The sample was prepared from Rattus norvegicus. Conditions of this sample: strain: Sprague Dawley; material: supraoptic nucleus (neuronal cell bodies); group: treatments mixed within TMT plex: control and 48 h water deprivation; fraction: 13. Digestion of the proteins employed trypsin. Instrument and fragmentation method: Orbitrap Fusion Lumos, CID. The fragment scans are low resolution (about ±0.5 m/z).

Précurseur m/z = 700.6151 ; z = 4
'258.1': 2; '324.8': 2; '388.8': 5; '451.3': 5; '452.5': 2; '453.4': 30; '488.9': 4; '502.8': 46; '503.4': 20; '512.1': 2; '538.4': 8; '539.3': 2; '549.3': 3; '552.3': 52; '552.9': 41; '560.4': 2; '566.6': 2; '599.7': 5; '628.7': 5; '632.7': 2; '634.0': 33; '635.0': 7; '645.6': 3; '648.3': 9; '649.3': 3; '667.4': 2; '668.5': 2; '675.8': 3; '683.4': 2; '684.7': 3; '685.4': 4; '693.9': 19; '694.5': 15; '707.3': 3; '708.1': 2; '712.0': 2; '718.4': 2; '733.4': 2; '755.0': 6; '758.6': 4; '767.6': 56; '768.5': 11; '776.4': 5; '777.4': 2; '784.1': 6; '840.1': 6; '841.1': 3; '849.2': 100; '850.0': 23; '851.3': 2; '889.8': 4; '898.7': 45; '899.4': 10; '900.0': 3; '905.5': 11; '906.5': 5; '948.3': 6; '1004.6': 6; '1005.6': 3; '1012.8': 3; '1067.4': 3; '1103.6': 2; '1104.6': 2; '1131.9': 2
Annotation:
- 451.3: y1
- 538.4: y2
- 667.4: y3
- 645.6: y9++
- 693.9: y10++
- 767.6: y11++
- 849.2: y12++
- 549.3: b2
- 648.3: b3
- 776.4: b4
- 905.5: b5
- 453.4: b5++
- 1103.6: b7
- 552.3: b7++
- 634.0: b8++
- 707.3: b9++
- 502.8: y6++ or b6++
- 898.7: y13++ or b13++
- 452.5: y1 isotope
- 539.3: y2 isotope
- 777.4: b4 isotope
- 906.5: b5 isotope
- 1104.6: b7 isotope
Peptide: [TMTpro]-DEVQEVVYFPAVDHEAESK[TMTpro]
Conf.: firm
Modified residues: a TMTpro tag on the N-terminus and a TMTpro tag on K19
Molecular formula: C113[13C]14H193N25[15N]4O41
Monoisotopic mass: 2798.4260 Da
Precursor error: +1.9 ppm
Explained intensity: 65%
Bond coverage: 11 of 18
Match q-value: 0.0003
Order taken from the database: D1-E2, A11-A16